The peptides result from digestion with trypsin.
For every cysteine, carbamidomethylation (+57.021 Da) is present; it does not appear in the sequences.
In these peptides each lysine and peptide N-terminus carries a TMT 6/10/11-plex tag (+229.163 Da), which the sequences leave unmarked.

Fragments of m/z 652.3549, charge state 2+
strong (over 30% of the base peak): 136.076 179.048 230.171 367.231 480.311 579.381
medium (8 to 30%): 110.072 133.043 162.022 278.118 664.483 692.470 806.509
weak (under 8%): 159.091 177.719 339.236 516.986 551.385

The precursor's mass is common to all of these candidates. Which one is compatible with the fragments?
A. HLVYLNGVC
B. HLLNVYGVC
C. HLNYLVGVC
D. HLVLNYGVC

Final answer: D, HLVLNYGVC. Tally of matched b and y ions: 5 for A, 5 for B, 4 for C and 7 for D.

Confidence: 0.99
Peak assignments: {"Imm-H": 110.07, "Imm-C(cam)": 133.04, "Imm-Y": 136.08, "y1": 179.05, "tag ion": 230.17, "y2": 278.12, "a1": 339.24, "b1": 367.23, "b2": 480.31, "a3": 551.39, "b3": 579.38, "b4": 692.47, "b5": 806.51}